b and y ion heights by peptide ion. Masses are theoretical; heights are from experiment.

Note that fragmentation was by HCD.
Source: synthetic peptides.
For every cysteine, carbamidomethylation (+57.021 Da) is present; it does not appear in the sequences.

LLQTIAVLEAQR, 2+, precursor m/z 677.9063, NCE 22
175.119 [430] "y1"
227.175 [994] "b2"
303.178 [464] "y2"
355.234 [1570] "b3"
374.215 [1081] "y3"
450.269 [29] "y8^2"
456.282 [1548] "b4"
500.793 [21] "y9^2"
503.257 [2563] "y4"
564.822 [2693] "y10^2"
569.366 [2368] "b5"
616.341 [2937] "y5"
621.364 [293] "y11^2"
640.403 [1068] "b6"
715.410 [2935] "y6"
739.471 [972] "b7"
786.447 [10000] "y7"
852.555 [519] "b8"
899.531 [1561] "y8"
981.598 [261] "b9"
1000.579 [2406] "y9"
1052.635 [154] "b10"
1128.637 [867] "y10"
1180.694 [104] "b11"
1241.721 [28] "y11"

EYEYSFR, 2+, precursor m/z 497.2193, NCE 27
175.119 [1405] "y1"
286.645 [334] "y4^2"
293.113 [1171] "b2"
322.187 [2324] "y2"
351.166 [61] "y5^2"
409.219 [10000] "y3"
422.156 [188] "b3"
432.698 [176] "y6^2"
572.283 [9868] "y4"
701.325 [6665] "y5"
864.389 [403] "y6"

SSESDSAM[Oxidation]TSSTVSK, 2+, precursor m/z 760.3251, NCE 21
175.071 [2090] "b2"
234.145 [10000] "y2"
304.114 [2578] "b3"
333.213 [2485] "y3"
506.173 [3369] "b5"
521.293 [2756] "y5"
608.325 [2839] "y6"
608.772 [2394] "y12^2"
673.293 [3542] "y13^2"
709.373 [4663] "y7"
811.277 [2629] "b8"
856.408 [3955] "y8"
927.445 [3257] "y9"
1014.477 [5815] "y10"
1129.504 [3730] "y11"
1216.536 [5098] "y12"
1286.505 [2964] "b13"

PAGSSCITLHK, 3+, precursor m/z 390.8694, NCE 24
147.113 [4062] "y1"
169.097 [3613] "b2"
226.119 [1565] "b3"
249.655 [1475] "y4^2"
284.172 [2891] "y2"
313.151 [1086] "b4"
397.256 [2742] "y3"
400.183 [1255] "b5"
429.729 [1495] "y7^2"
473.245 [1449] "y8^2"
498.303 [9004] "y4"
501.755 [7144] "y9^2"
512.748 [1025] "b10^2"
537.274 [10000] "y10^2"
560.213 [5093] "b6"
611.388 [4751] "y5"

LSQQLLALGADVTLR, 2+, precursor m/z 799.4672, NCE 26
175.119 [709] "y1"
389.251 [934] "y3"
457.241 [1477] "b4"
570.325 [1779] "b5"
674.383 [998] "y6"
683.409 [1004] "b6"
731.405 [10000] "y7"
754.446 [1520] "b7"
844.489 [4956] "y8"
915.526 [7051] "y9"
1028.610 [6162] "y10"
1141.694 [1921] "y11"
1269.753 [972] "y12"

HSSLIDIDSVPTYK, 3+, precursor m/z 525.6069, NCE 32
147.113 [440] "y1"
225.098 [1687] "b2"
254.642 [482] "y4^2"
269.653 [247] "b5^2"
304.176 [58] "y5^2"
310.176 [1729] "y2"
312.130 [555] "b3"
327.166 [329] "b6^2"
383.708 [190] "b7^2"
411.224 [652] "y3"
425.214 [4338] "b4"
441.222 [27] "b8^2"
461.748 [58] "y8^2"
484.738 [123] "b9^2"
508.277 [9932] "y4"
538.298 [2480] "b5"
607.345 [1032] "y5"
653.325 [10000] "b6"
694.377 [2659] "y6"
766.409 [505] "b7"
809.404 [4644] "y7"
881.436 [498] "b8"
922.488 [459] "y8"
968.468 [335] "b9"
1037.515 [413] "y9"
1067.537 [32] "b10"

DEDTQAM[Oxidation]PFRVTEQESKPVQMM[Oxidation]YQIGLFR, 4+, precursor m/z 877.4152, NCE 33
175.119 [6660] "y1"
245.077 [10000] "b2"
322.187 [1846] "y2"
360.104 [6108] "b3"
461.151 [4282] "b4"
492.293 [6641] "y4"
605.377 [5967] "y5"
660.247 [3440] "b6"
733.436 [3357] "y6"
749.881 [3689] "y12^2"
767.385 [1753] "y19^3"
813.928 [1890] "y13^2"
819.419 [1394] "y20^3"
857.444 [2981] "y14^2"
868.442 [4011] "y21^3"
896.499 [5083] "y7"
900.793 [3491] "y22^3"
973.484 [3911] "y24^3"
1043.534 [3352] "y8"
1050.516 [2664] "y17^2"
1302.633 [1978] "y10"
1498.755 [4773] "y12"

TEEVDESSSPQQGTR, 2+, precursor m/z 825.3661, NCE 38
175.119 [1432] "y1"
231.098 [10000] "b2"
276.167 [403] "y2"
333.188 [1943] "y3"
360.140 [5879] "b3"
459.209 [341] "b4"
461.247 [984] "y4"
574.235 [268] "b5"
589.305 [391] "y5"
686.358 [6372] "y6"
773.390 [3381] "y7"
860.422 [4265] "y8"
947.454 [6484] "y9"
1076.497 [4077] "y10"
1191.524 [6426] "y11"
1290.592 [2374] "y12"
1419.635 [1285] "y13"

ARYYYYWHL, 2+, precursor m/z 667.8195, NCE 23
269.161 [5444] "y2"
455.240 [1079] "y3"
533.743 [472] "b7^2"
554.272 [282] "b4"
602.272 [10000] "b8^2"
618.303 [329] "y4"
717.336 [787] "b5"
781.367 [237] "y5"
880.399 [2732] "b6"
944.430 [251] "y6"
1066.478 [9707] "b7"
1107.493 [465] "y7"

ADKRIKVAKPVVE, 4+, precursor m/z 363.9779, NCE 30
148.060 [10000] "y1"
187.071 [1317] "b2"
236.137 [279] "b4^2"
247.129 [845] "y2"
271.176 [116] "b7^3"
292.679 [127] "b5^2"
294.855 [69] "b8^3"
337.554 [1030] "b9^3"
356.727 [3059] "b6^2"
369.905 [3887] "b10^3"
402.928 [3826] "b11^3"
406.261 [1541] "b7^2"
435.950 [220] "b12^3"
441.780 [1545] "b8^2"
443.250 [173] "y4"
471.267 [645] "b4"
505.827 [7271] "b9^2"
554.353 [1636] "b10^2"
571.345 [140] "y5"
584.352 [371] "b5"
603.888 [2123] "b11^2"
712.446 [757] "b6"
811.515 [507] "b7"
882.552 [867] "b8"
1010.647 [584] "b9"

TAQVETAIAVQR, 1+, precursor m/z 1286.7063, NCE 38
173.092 [2673] "b2"
175.119 [8613] "y1"
301.151 [10000] "b3"
303.178 [2203] "y2"
400.219 [4243] "b4"
402.246 [1492] "y3"
473.283 [2500] "y4"
529.262 [2389] "b5"
586.367 [1534] "y5"
630.309 [1686] "b6"
701.346 [2389] "b7"
758.452 [4382] "y7"
814.430 [1135] "b8"
1114.621 [422] "y10"
1185.659 [748] "y11"